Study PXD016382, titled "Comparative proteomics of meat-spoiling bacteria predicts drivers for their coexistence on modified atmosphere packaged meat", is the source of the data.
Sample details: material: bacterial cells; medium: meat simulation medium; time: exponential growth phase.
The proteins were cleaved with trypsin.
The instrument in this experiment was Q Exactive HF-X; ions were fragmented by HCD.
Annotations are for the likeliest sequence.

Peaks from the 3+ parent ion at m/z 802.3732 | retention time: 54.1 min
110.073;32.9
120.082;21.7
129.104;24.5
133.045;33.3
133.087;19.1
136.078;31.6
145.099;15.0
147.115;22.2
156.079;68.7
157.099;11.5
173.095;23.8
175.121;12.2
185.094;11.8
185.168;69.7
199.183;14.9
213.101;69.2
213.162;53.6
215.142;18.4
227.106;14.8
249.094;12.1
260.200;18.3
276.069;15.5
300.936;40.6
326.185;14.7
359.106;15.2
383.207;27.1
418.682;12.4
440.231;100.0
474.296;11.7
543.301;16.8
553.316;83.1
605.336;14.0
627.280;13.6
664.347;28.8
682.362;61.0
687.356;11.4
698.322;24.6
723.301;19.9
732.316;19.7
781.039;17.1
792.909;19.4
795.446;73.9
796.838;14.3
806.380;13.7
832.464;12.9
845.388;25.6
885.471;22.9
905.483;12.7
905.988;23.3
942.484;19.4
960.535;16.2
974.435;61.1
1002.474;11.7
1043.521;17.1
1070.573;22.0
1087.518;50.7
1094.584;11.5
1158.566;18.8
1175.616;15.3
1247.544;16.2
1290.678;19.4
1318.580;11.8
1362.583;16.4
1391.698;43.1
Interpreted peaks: y1 at 156.08 | y2 at 213.10 | y3 at 326.19 | y4 at 383.21 | y5 at 440.23 | y6 at 553.32 | y7 at 682.36 | y8 at 795.45 | y9 at 942.48 | y10 at 1043.52 | y11 at 1158.57 | y12 at 1318.58 | b2 at 173.10 | b6 at 627.28 | b7 at 698.32 | b8 at 845.39 | b9 at 974.44 | b10 at 1087.52 | b11 at 1247.54 | b12 at 1362.58 | b13^2+ at 732.32 | y7-H2O at 664.35 | b14-H2O^2+ at 796.84 | a2 at 145.10 | prec-CH4SO^3+ at 781.04 | int. TM[Oxidation] at 249.09 | int. C[Carbamidomethyl]D at 276.07 | imm H at 110.07 | imm F at 120.08 | imm C(cam) at 133.05
Candidates, best first: {"ATSTEHAFELC[Carbamidomethyl]DTM[Oxidation]LELGGLGH": 0.99}
Modifications: carbamidomethylation on C11 and oxidation on M14
Molecular formula: C101H157N27O37S2
Error: +12.6 ppm
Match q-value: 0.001
Protein: Aldehyde-alcohol dehydrogenase (adhE, A0AAW9JXB7)
Species: Carnobacterium maltaromaticum
Precursor neutral mass: 2404.098 Da
Peptide ends: one end was not made by the enzyme